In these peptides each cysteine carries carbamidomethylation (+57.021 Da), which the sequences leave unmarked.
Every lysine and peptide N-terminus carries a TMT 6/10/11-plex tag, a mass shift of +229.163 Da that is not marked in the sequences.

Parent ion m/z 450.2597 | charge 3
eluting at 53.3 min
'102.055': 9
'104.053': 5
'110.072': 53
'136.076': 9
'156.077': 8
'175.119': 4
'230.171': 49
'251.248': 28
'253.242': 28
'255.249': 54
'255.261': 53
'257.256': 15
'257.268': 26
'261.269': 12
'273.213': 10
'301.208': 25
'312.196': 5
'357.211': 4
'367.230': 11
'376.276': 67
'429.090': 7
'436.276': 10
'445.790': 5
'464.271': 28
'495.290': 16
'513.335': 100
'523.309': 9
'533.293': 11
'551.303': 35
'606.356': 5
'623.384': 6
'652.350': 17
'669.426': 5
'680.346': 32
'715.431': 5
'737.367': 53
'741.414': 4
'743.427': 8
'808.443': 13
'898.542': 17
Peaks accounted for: 102.055 (immonium E) | 110.072 (immonium H) | 136.076 (immonium Y) | 230.171 (whole tag) | 273.213 (a1) | 301.208 (b1) | 376.276 (y1) | 436.276 (a2) | 464.271 (b2) | 513.335 (y2) | 523.309 (a3) | 533.293 (b3-H2O) | 551.303 (b3) | 652.350 (a4) | 669.426 (y4) | 680.346 (b4) | 737.367 (b5)
Leading candidate: AYSEGVHK
Estimated probability: 99%
Next best: none close
Modified residues: only the fixed ones
Chemical formula: C55[13C]8H99N13[15N]2O17
Error: +1.5 ppm
Matched intensity: 61%
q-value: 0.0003
Source protein: Citrate synthase (A0A3Q2GG68)
Neutral mass: 1347.757 Da

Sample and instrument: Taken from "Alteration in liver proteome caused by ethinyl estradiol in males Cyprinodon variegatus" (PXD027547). The sample was obtained from Cyprinodon variegatus. Conditions of this sample: run type: fraction series; material: liver; sex: male; TMT mix: 5 ethinyl estradiol 100 ng/L pools and 5 solvent control (DMSO) pools; time: 7 days exposure. Protein cleavage by trypsin. Data acquired on LTQ Orbitrap Elite.